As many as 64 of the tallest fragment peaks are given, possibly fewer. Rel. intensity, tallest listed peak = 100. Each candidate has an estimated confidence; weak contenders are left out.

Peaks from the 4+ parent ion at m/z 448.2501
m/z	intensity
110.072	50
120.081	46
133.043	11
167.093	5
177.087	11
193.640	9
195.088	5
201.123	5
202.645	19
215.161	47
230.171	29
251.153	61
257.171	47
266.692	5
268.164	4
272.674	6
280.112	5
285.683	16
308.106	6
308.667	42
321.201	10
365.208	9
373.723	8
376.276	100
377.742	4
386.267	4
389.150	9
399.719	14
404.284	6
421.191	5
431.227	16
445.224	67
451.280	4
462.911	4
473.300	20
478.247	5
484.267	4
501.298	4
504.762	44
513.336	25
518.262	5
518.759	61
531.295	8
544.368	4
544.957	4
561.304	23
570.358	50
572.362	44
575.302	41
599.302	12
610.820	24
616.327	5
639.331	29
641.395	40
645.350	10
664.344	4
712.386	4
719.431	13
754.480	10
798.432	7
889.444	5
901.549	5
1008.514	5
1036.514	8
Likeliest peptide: (tmt)-RN(deam)DIC(cam)FLAGHK(tmt) - near certain, 99%
Formula: C73[13C]8H130N20[15N]2O21S
Calculated mass: 1788.9711 Da
Mass error: +0.1 ppm
Matched intensity: 75%
Protein match: Kazal-like domain-containing protein (CHLRE_14g632450v5, A0A2K3CYT0)
Measured neutral mass: 1788.971 Da
Residues whose order the peaks leave open: none
Marked peaks: immonium H = 110.07, immonium F = 120.08, immonium C(cam) = 133.04, GH-CO internal = 167.09, b1++ = 193.64, GH internal = 195.09, intact tag = 230.17, b2++ = 251.15, y2++ = 257.17, C(cam)F-CO internal = 280.11, y3++ = 285.68, C(cam)F internal = 308.11, b3++ = 308.67, y4++ = 321.20, b4++ = 365.21, y1 = 376.28, y5++ = 377.74, DIC(cam) internal = 389.15, IC(cam)F internal = 421.19, b5++ = 445.22, y6++ = 451.28, a2 = 473.30, b2 = 501.30, y2 = 513.34, b6++ = 518.76, y7++ = 531.30, y3 = 570.36, b7++ = 575.30, b3-NH3 = 599.30, b8++ = 610.82, b3 = 616.33, b9++ = 639.33, y4 = 641.40, y9++ = 645.35, b4-NH3 = 712.39, y5 = 754.48, b5 = 889.44, y6 = 901.55, a6 = 1008.51, b6 = 1036.51

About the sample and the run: Source organism: Chlamydomonas reinhardtii. Sample conditions: material: extracellular vesicles from culture medium. The digestion used trypsin. Acquisition: HCD on Orbitrap Fusion.